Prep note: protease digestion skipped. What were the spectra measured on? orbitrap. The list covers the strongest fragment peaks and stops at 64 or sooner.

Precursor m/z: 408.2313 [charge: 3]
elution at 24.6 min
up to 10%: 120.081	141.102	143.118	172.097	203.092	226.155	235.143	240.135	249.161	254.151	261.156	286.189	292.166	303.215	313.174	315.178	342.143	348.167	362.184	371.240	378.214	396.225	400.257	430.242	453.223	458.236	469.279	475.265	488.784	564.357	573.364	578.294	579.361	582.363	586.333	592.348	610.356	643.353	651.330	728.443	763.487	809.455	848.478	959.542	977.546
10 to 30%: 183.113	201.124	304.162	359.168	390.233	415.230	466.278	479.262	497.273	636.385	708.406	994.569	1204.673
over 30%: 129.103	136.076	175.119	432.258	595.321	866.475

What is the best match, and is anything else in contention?
EVKGTLYKER (confidence 0.99)

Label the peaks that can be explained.
136.076 is Imm-Y; 175.119 is y1; 201.124 is a2; 292.166 is int YK; 304.162 is y2; 400.257 is int KGTL; 415.230 is y3-17; 432.258 is y3; 488.784 is y8-18^2; 497.273 is b5-18; 578.294 is y4-17; 595.321 is y4; 610.356 is b6-18; 708.406 is y5; 809.455 is y6; 866.475 is y7; 977.546 is y8-17; 994.569 is y8

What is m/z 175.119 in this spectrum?
The peak at m/z 175.119 comes from y1, that is, the last residue (R), charge 1+.

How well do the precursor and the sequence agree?
The error is +0.3 ppm, given a calculated m/z of 408.2312.

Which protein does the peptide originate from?
Nuclear autoantigen Sp-100 (SP100, P23497), residues 611 to 620.

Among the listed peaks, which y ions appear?
y1, y2, y3, y4, y5, y6, y7 and y8.